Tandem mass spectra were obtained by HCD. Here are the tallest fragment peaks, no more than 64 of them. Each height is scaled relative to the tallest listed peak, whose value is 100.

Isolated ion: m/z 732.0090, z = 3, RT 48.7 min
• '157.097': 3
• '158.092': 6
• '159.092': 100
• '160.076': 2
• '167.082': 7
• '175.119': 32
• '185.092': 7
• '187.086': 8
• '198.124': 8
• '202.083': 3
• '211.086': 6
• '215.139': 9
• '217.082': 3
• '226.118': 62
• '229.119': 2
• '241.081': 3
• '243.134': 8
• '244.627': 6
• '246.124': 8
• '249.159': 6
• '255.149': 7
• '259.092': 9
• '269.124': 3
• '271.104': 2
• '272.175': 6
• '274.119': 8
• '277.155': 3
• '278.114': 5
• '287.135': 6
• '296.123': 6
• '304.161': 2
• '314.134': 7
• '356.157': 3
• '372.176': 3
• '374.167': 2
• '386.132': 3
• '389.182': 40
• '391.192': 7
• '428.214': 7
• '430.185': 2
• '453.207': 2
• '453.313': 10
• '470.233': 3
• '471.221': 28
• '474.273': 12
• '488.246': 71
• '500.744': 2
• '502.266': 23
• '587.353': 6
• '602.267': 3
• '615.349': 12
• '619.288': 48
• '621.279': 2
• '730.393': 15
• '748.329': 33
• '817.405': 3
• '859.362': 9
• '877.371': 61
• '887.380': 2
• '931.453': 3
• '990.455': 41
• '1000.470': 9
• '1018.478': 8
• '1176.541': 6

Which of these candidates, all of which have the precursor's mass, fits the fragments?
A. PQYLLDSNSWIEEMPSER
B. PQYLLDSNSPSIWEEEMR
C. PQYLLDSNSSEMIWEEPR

A, sequence PQYLLDSNSWIEEMPSER. Matches among the b and y ions: 17 for A, 9 for B and 10 for C.

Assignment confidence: very strong, 99%
Annotation: y1 (175.119); y2 (304.161); y3 (391.192); y4 (488.246); y4^2+ (244.627); y5 (619.288); y6 (748.329); y7 (877.371); y8 (990.455); y9 (1176.541); b2 (226.118); b3 (389.182); b4 (502.266); b5 (615.349); b7 (817.405); b8 (931.453); b9 (1018.478); y1-NH3 (158.092); y2-NH3 (287.135); y3-NH3 (374.167); y4-H2O (470.233); y4-NH3 (471.221); y7-H2O (859.362); y7-H2O^2+ (430.185); b9-H2O (1000.470); a2 (198.124); a4 (474.273); a5 (587.353); int(PS-CO) (157.097); int(PS-H2O) (167.082); int(PS) (185.092); int(SN) (202.083); int(IE-CO) (215.139); int(SE) (217.082); int(LD) (229.119); int(EE-H2O) (241.081); int(IE) (243.134); int(SW-CO) (246.124); int(YL-CO) (249.159); int(EE) (259.092); int(SW) (274.119); int(YL) (277.155); int(PSE-H2O) (296.123); int(PSE) (314.134); int(IEE) (372.176); immonium W (159.092)